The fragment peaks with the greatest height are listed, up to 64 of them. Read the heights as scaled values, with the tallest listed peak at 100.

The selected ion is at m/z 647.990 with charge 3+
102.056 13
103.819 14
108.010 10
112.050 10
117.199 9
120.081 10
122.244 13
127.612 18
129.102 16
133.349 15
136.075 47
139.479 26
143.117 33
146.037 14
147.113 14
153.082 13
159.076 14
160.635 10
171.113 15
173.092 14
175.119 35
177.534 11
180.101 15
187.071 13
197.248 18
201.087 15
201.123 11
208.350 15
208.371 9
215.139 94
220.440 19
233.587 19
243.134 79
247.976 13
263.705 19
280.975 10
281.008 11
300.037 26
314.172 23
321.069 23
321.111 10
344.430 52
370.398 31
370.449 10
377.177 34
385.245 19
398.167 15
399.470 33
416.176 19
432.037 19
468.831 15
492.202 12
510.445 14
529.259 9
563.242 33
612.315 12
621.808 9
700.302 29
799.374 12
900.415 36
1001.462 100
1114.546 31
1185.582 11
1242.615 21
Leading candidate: IEAVTGEGAITTVHADSDR, confident
PTMs: none
Chemical formula: C80H132N24O32
Calculated monoisotopic mass: 1940.9439 Da
Bonds covered: 13 of 18
From protein: Alanine--tRNA ligase (alaS, Q8X3W8)
Fragment ions: 175.119: y1; 377.177: y3; 492.202: y4; 563.242: y5; 700.302: y6; 799.374: y7; 900.415: y8; 1001.462: y9; 1114.546: y10; 1185.582: y11; 1242.615: y12; 621.808: y12++; 243.134: b2; 314.172: b3; 215.139: a2; 143.117: internal-AV-CO; 159.076: internal-TG; 171.113: internal-AV; 173.092: internal-EA-CO; 187.071: internal-GE; 201.087: internal-EA; 201.123: internal-VT; 102.056: Imm-E

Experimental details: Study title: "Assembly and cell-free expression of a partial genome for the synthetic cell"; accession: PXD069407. The sample: material: cell-free expression reaction (PURE system); time: 16 h at 37 °C; extract: tryptic digest. Enzyme: trypsin. What were the spectra measured on? Q Exactive.